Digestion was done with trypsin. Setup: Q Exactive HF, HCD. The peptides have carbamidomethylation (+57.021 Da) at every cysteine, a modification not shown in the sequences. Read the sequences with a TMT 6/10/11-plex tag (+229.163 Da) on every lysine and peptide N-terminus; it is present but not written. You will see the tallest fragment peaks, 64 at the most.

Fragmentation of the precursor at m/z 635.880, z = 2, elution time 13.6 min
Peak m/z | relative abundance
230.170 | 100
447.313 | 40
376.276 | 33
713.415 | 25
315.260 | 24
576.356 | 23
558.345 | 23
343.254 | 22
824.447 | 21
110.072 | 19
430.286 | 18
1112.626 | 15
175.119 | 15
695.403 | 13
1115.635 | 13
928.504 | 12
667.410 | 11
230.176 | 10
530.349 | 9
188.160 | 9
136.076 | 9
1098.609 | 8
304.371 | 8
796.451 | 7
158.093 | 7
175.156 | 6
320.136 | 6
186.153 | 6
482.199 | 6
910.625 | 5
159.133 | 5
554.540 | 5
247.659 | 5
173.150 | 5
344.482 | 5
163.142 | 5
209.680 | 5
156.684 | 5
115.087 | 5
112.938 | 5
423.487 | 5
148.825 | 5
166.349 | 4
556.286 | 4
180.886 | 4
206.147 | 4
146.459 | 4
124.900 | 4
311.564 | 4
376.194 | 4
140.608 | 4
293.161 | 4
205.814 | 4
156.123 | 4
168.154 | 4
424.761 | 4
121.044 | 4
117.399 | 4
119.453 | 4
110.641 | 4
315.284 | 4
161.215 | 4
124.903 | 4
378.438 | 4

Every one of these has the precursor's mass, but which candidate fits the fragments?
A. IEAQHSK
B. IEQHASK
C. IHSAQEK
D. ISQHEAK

D, namely ISQHEAK.

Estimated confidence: very high, 99%
Fragment ions:
110.07,H immonium
230.17,cleaved tag
315.26,a1
343.25,b1
376.28,y1
430.29,b2
447.31,y2
482.20,internal SQHE
530.35,a3
558.35,b3
576.36,y3
667.41,a4
695.40,b4
713.42,y4
796.45,a5
824.45,b5
928.50,y6